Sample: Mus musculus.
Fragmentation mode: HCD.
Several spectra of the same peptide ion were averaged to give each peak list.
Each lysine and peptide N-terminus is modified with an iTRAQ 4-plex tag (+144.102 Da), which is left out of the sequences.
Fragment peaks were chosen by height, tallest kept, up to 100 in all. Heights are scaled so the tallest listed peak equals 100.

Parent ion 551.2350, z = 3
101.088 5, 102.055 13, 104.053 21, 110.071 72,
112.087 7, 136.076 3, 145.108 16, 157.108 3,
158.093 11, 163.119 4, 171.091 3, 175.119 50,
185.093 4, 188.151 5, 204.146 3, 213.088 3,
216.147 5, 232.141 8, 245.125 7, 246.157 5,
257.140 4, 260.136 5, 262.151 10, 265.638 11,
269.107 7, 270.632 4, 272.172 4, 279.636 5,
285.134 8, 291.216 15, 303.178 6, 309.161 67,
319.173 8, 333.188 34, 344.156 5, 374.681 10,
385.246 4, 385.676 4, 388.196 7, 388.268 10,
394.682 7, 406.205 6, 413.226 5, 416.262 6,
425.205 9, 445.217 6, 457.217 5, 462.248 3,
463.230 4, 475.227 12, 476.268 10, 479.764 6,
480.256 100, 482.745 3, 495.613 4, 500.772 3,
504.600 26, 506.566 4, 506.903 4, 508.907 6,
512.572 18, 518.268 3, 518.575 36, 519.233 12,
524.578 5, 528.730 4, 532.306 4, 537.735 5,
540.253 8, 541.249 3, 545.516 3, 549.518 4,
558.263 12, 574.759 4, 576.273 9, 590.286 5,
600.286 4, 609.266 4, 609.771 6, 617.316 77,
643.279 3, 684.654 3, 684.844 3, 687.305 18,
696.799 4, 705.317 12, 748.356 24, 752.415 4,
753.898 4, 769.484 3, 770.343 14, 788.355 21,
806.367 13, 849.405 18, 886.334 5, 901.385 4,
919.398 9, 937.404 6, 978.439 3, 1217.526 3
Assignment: SSSS(ph)TETMHFASR - 0.90; else SSSST(ph)ETMHFASR - 0.05
Mods: phosphorylation on S4
Formula: C61[13C]3H103N19[15N]O27PS
Calculated mass: 1650.6831 Da
Share of listed intensity explained: 66%
Ion assignments under the best match: {"175.119": "y1", "262.151": "y2", "333.188": "y3", "480.256": "y4", "617.316": "y5", "309.161": "y5 2+", "748.356": "y6", "374.681": "y6 2+", "849.405": "y7", "425.205": "y7 2+", "978.439": "y8", "540.253": "y9 2+", "232.141": "b1", "319.173": "b2", "406.205": "b3", "157.108": "y1-H2O", "158.093": "y1-NH3", "245.125": "y2-NH3", "462.248": "y4-H2O", "463.230": "y4-NH3", "600.286": "y5-NH3", "574.759": "y10-H3PO4 2+", "388.196": "b3-H2O", "475.227": "b4-H3PO4", "576.273": "b5-H3PO4", "705.317": "b6-H3PO4", "806.367": "b7-H3PO4", "886.334": "b7-H2O", "937.404": "b8-H3PO4", "537.735": "b9-H3PO4 2+", "204.146": "a1", "518.575": "parent-H3PO4 3+", "257.140": "int(HF-CO)", "269.107": "int(MH)", "285.134": "int(HF)", "102.055": "Imm-E", "104.053": "Imm-M", "110.071": "Imm-H", "112.087": "Imm-R-NH3", "145.108": "cleaved tag"}